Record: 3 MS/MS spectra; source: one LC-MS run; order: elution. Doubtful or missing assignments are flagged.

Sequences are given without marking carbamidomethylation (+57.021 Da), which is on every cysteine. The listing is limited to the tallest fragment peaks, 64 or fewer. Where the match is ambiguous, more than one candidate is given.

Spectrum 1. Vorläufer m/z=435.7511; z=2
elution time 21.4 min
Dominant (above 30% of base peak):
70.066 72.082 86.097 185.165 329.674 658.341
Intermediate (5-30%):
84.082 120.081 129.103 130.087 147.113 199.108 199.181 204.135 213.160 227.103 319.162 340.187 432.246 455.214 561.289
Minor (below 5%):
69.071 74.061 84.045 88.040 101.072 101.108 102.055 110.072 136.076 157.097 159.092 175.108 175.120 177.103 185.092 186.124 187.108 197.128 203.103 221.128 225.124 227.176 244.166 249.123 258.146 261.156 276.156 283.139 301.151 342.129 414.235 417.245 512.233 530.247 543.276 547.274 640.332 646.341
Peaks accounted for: {"70.07": "imm(P)", "72.08": "imm(V)", "74.06": "imm(T)", "84.05": "imm(E-H2O)", "84.08": "imm(K-NH3)", "86.10": "imm(L/I)", "101.11": "imm(K)", "102.06": "imm(E)", "129.10": "y1-H2O+", "130.09": "y1-NH3+", "147.11": "y1+", "157.10": "int. PS-CO", "185.09": "int. PS", "185.17": "a2+", "213.16": "b2+", "258.15": "y2-H2O+", "276.16": "y2+", "329.67": "y6++", "512.23": "int. PPSTE", "543.28": "y5-H2O+", "561.29": "y5+", "640.33": "y6-H2O+", "658.34": "y6+"}
Best match: VLPPSTEK
Match confidence: possible

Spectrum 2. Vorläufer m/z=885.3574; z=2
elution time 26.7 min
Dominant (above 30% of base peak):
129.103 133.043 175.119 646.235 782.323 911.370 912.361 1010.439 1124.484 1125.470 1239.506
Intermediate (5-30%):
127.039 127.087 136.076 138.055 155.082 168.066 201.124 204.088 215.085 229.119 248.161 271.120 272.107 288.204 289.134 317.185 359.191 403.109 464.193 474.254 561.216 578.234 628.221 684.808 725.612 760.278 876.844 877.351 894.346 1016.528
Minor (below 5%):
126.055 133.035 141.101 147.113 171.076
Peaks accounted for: none
Best match: no peptide assigned

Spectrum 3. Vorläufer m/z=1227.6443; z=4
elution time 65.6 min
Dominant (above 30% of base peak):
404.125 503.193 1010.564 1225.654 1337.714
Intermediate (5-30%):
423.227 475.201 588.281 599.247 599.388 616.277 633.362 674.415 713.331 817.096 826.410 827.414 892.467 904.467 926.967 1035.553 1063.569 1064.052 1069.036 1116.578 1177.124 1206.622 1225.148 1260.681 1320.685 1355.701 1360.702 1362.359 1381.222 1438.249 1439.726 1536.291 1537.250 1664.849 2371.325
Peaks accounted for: none
Best match: no peptide assigned

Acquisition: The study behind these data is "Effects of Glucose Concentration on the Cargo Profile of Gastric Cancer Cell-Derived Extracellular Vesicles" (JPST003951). Sample organism: Mus musculus. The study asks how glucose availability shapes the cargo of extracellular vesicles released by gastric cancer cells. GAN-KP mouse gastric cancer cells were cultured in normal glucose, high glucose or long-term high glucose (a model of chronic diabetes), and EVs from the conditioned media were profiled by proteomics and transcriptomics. EVs isolated from conditioned media of GAN-KP cells; proteins analysed by LC-MS/MS on a Q Exactive and searched against SwissProt Mus musculus. Sample conditions: strain: GAN-KP gastric cancer cells; material: extracellular vesicles from conditioned medium. Enzyme used for proteolysis: trypsin. Mass spectrometer used: Q Exactive.